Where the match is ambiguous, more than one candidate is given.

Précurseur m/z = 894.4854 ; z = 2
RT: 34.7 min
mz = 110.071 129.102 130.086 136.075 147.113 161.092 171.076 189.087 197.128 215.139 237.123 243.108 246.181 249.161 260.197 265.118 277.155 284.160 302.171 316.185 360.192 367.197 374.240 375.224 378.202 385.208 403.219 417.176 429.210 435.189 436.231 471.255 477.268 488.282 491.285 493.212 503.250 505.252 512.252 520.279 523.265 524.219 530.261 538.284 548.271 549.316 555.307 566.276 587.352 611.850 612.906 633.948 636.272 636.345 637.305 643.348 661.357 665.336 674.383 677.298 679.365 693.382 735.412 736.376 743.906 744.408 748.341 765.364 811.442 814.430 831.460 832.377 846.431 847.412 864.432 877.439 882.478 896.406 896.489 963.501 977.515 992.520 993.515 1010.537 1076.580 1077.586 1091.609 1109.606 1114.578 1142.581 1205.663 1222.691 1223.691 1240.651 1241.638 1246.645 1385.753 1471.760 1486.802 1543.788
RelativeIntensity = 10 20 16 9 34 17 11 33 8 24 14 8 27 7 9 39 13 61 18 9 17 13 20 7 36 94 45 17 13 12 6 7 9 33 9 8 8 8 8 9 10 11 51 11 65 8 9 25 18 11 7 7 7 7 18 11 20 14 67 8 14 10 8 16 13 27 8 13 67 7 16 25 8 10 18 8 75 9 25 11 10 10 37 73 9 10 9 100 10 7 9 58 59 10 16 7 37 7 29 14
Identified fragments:
* 147.113 = y1
* 246.181 = y2
* 374.240 = y4
* 488.282 = y5
* 587.352 = y6
* 674.383 = y7
* 811.442 = y8
* 882.478 = y9
* 1010.537 = y10
* 1109.606 = y11
* 555.307 = y11 2+
* 1222.691 = y12
* 611.850 = y12 2+
* 1385.753 = y13
* 693.382 = y13 2+
* 1486.802 = y14
* 743.906 = y14 2+
* 189.087 = b2
* 302.171 = b3
* 403.219 = b4
* 679.365 = b6
* 1471.760 = b14
* 736.376 = b14 2+
* 129.102 = y1-H2O
* 130.086 = y1-NH3
* 471.255 = y5-NH3
* 992.520 = y10-H2O
* 993.515 = y10-NH3
* 1205.663 = y12-NH3
* 171.076 = b2-H2O
* 284.160 = b3-H2O
* 385.208 = b4-H2O
* 548.271 = b5-H2O
* 661.357 = b6-H2O
* 161.092 = a2
* 375.224 = a4
* 197.128 = int. TI-H2O
* 215.139 = int. TI
* 237.123 = int. TY-CO
* 243.108 = int. NGA
* 249.161 = int. YL-CO
* 265.118 = int. TY
* 277.155 = int. YL
* 316.185 = int. TIT
* 360.192 = int. ITY-H2O
* 378.202 = int. ITY
* 436.231 = int. VQAH
* 477.268 = int. TYLV
* 491.285 = int. ITYL
* 110.071 = H immonium
* 136.075 = Y immonium
* 1223.691 = y12 isotope
Putative peptide: STITYLVQAHSVNGAVK, 99%
Modifications: none
Elemental formula: C79H130N22O25
Monoisotopic mass: 1786.9577 Da
Mass error: -0.8 ppm
Matched intensity: 71%
Bond coverage: 15 of 16
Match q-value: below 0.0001
Residues whose order the peaks leave open: S1-T2

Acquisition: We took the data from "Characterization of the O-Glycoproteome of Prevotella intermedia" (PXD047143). The sample is from Prevotella intermedia ATCC 25611 = DSM 20706. Sample conditions: strain: ATCC 25611. Proteolysis: trypsin. Instrument | Orbitrap Fusion Lumos.